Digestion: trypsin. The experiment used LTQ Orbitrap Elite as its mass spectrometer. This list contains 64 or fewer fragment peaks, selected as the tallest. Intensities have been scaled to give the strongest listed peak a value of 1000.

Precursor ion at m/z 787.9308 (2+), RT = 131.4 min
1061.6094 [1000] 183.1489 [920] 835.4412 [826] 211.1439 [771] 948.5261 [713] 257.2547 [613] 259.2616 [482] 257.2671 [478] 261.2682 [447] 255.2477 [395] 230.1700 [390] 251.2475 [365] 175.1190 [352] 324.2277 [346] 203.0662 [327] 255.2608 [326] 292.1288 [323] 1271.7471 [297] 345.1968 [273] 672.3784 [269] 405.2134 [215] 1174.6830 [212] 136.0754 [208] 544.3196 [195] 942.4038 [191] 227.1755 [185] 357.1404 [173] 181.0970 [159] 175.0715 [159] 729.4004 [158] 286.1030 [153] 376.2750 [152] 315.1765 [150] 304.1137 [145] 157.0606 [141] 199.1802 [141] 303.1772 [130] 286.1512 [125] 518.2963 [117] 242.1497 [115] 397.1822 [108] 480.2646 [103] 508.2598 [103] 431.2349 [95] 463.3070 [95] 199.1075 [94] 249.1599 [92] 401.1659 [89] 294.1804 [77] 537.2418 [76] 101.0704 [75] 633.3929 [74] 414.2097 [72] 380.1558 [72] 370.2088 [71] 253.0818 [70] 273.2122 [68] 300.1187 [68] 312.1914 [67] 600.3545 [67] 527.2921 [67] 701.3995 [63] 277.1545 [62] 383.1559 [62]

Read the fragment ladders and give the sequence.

Converting the precursor at m/z 787.9308 (2+) to neutral mass gives 1573.847 Da.

Starting from water plus a proton (19.018), the y series reads from the C-terminus:
y1 175.1190: +156.1012 = R
y2 303.1772: +128.0582 = Q
y3 431.2349: +128.0577 = Q
y4 544.3196: +113.0847 = L/I
y5 672.3784: +128.0588 = Q
y6 835.4412: +163.0628 = Y
y7 948.5261: +113.0849 = L/I
y8 1061.6094: +113.0833 = L/I
y9 1174.6830: +113.0736 = L/I
y10 1271.7471: +97.0641 = P
From the last y ion to the intact peptide (MH+): 303.11 = an unassigned stretch

The b ladder begins at 1.007 (a proton) and is read from the N-terminus:
b2 203.0662: +202.0589 = a gap that could be A + M, or D + S
b3 304.1137: +101.0475 = T
b4 401.1659: +97.0522 = P

Reading, N- to C-terminus: <202.0589>TPLLLYQLQQR (unresolved stretches are given as masses). I and L are not distinguished.

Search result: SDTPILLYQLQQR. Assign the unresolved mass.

SD accounts for the 202.0589 gap (calc. 202.059).
Total: 1573.846 Da calculated, 1573.847 Da from the precursor.

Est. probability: 99%
Annotation: 175.1190 = y1, 303.1772 = y2, 431.2349 = y3, 544.3196 = y4, 672.3784 = y5, 835.4412 = y6, 948.5261 = y7, 1061.6094 = y8, 1174.6830 = y9, 1271.7471 = y10, 203.0662 = b2, 304.1137 = b3, 401.1659 = b4, 286.1512 = y2-NH3, 414.2097 = y3-NH3, 527.2921 = y4-NH3, 286.1030 = b3-H2O, 383.1559 = b4-H2O, 175.0715 = a2, 294.1804 = internal TPI-H2O, 312.1914 = internal TPI, 324.2277 = internal PIL, 370.2088 = internal QLQ, 405.2134 = internal LYQ, 518.2963 = internal LLYQ, 101.0704 = imm. Q, 136.0754 = imm. Y